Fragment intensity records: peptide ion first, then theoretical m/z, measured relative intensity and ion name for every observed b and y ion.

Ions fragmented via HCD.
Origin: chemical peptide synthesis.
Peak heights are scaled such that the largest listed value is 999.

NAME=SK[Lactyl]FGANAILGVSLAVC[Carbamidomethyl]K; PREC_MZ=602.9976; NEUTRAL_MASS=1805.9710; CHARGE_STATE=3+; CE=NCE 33
748.362 ... 999 "b7"
677.325 ... 403 "b6"
147.113 ... 360 "y1"
288.155 ... 246 "b2"
435.224 ... 148 "b3"
563.282 ... 134 "b5"
833.455 ... 132 "y8"
861.446 ... 116 "b8"
431.227 ... 90 "b8^2"

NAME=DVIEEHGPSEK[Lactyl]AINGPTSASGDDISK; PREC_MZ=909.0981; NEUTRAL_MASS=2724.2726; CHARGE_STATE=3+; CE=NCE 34
1364.633 ... 999 "b12"
780.352 ... 863 "b7"
879.405 ... 714 "y9"
1248.570 ... 636 "y13"
792.373 ... 613 "y8"
147.113 ... 569 "y1"
721.336 ... 549 "y7"
1093.480 ... 488 "b10"
1077.506 ... 473 "y11"
1134.527 ... 430 "y12"
234.145 ... 425 "y2"
634.304 ... 338 "y6"
215.103 ... 338 "b2"
881.429 ... 325 "y17^2"
347.229 ... 325 "y3"
1293.596 ... 301 "b11"
980.453 ... 291 "y10"
723.331 ... 256 "b6"

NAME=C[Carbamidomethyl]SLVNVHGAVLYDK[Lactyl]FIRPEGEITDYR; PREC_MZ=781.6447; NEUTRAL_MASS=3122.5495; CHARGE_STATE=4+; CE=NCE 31
338.182 ... 999 "y2"
1044.026 ... 324 "y16^2"
987.484 ... 270 "y15^2"
1157.589 ... 248 "y19^2"
748.381 ... 211 "y12^2"
848.439 ... 186 "y13^2"
175.119 ... 168 "y1"
959.503 ... 157 "y24^3"
1093.560 ... 134 "y17^2"
227.108 ... 114 "y3^2"
905.952 ... 105 "y14^2"
817.748 ... 104 "y20^3"
888.785 ... 99 "y22^3"
1129.079 ... 95 "y18^2"
1079.500 ... 76 "y9"
667.341 ... 70 "y5"
434.211 ... 63 "b8^2"
888.443 ... 57 "b15^2"
921.808 ... 55 "y23^3"
853.405 ... 53 "y7"
1136.083 ... 38 "b19^2"
867.414 ... 35 "b8"
810.393 ... 32 "b7"
1226.119 ... 28 "y20^2"
453.209 ... 24 "y3"
674.846 ... 22 "y11^2"
1229.115 ... 16 "b21^2"
574.265 ... 14 "b5"
565.962 ... 11 "y13^3"
334.174 ... 11 "y5^2"
814.909 ... 10 "b14^2"
604.304 ... 6 "y14^3"
1037.520 ... 4 "b10"
929.465 ... 4 "b24^3"
982.448 ... 3 "y8"

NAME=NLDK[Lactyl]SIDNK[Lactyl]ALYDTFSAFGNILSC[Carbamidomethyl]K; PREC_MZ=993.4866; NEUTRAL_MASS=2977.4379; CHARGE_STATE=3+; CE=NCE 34
1243.616 ... 999 "y11"
972.463 ... 915 "b8"
586.793 ... 909 "b9^2"
147.113 ... 831 "y1"
507.259 ... 666 "y4"
228.134 ... 605 "b2"
543.277 ... 559 "b4"

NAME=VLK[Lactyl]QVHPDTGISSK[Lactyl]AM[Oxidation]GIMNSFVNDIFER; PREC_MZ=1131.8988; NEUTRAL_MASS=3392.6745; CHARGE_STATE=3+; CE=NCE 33
1371.636 ... 999 "y11"
1240.596 ... 656 "y10"
1126.553 ... 634 "y9"
1541.742 ... 434 "y13"
1039.521 ... 405 "y8"
892.452 ... 404 "y7"
564.314 ... 397 "y4"
793.384 ... 389 "y6"
777.462 ... 365 "b6"
451.230 ... 364 "y3"
1260.695 ... 282 "b11"
175.119 ... 263 "y1"
1434.759 ... 206 "b13"
679.341 ... 182 "y5"
1347.727 ... 175 "b12"
1634.875 ... 156 "b14"
1147.611 ... 138 "b10"
413.276 ... 128 "b3"
304.162 ... 128 "y2"
1484.720 ... 127 "y12"
541.334 ... 112 "b4"
989.541 ... 111 "b8"
1705.912 ... 109 "b15"
640.403 ... 104 "b5"
853.460 ... 74 "b15^2"
1688.777 ... 57 "y14"
213.160 ... 44 "b2"

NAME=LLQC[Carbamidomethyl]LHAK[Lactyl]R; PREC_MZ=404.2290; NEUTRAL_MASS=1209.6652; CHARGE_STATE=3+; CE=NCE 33
175.119 ... 999 "y1"
583.331 ... 893 "y4"
446.272 ... 762 "y3"
696.415 ... 472 "y5"
292.169 ... 400 "y4^2"
375.235 ... 158 "y2"
227.175 ... 76 "b2"
348.711 ... 67 "y5^2"
418.726 ... 66 "b7^2"

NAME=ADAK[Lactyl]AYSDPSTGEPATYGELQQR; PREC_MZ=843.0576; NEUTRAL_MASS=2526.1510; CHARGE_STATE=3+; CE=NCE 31
1162.585 ... 999 "y10"
730.384 ... 702 "y6"
581.796 ... 593 "y10^2"
994.495 ... 521 "y8"
893.448 ... 430 "y7"
458.225 ... 362 "b4"
529.262 ... 341 "b5"
1065.532 ... 215 "y9"
544.320 ... 207 "y4"
692.325 ... 194 "b6"
175.119 ... 165 "y1"
431.236 ... 163 "y3"
187.071 ... 150 "b2"
303.178 ... 147 "y2"
673.363 ... 95 "y5"
258.108 ... 85 "b3"
496.222 ... 58 "b9^2"
447.227 ... 52 "y7^2"
817.394 ... 52 "y15^2"
779.357 ... 51 "b7"
1179.516 ... 40 "b11"
1365.580 ... 37 "b13"
533.270 ... 36 "y9^2"
1348.649 ... 35 "y12"
1291.628 ... 30 "y11"
991.437 ... 29 "b9"
874.908 ... 26 "y16^2"
1236.538 ... 24 "b12"
1633.782 ... 17 "y15"
992.426 ... 16 "b19^2"
1449.697 ... 16 "y13"
272.664 ... 16 "y4^2"
1536.729 ... 15 "y14"
683.294 ... 11 "b13^2"
918.424 ... 6 "y17^2"
365.696 ... 5 "y6^2"
1797.781 ... 5 "b17"
1533.670 ... 5 "b15"
899.394 ... 5 "b17^2"
1854.803 ... 2 "b18"
447.696 ... 1 "b8^2"

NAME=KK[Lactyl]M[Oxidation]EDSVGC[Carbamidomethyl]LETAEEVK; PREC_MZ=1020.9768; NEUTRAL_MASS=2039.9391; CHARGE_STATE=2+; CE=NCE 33
1078.509 ... 999 "y9"
329.218 ... 980 "b2"
676.351 ... 713 "y6"
147.113 ... 495 "y1"
246.181 ... 490 "y2"
504.266 ... 361 "y4"
720.323 ... 352 "b5"
906.424 ... 296 "b7"
476.254 ... 290 "b3"
575.304 ... 264 "y5"
375.224 ... 233 "y3"
805.394 ... 206 "y7"

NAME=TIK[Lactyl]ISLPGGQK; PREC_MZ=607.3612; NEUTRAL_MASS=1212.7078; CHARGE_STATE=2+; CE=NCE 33
486.267 ... 999 "y5"
686.383 ... 672 "y7"
799.467 ... 458 "y8"
999.583 ... 390 "y9"
415.255 ... 273 "b3"
215.139 ... 127 "b2"
599.351 ... 126 "y6"
147.113 ... 50 "y1"
500.295 ... 49 "y9^2"
389.214 ... 33 "y4"
332.193 ... 30 "y3"
275.171 ... 17 "y2"
528.339 ... 15 "b4"

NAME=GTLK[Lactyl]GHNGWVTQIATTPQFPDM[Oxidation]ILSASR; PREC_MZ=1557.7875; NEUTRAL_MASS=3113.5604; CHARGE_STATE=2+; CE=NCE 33
666.357 ... 999 "b6"
1377.683 ... 697 "y12"
175.119 ... 654 "y1"
1005.503 ... 391 "y9"
646.388 ... 390 "y6"
793.424 ... 361 "y7"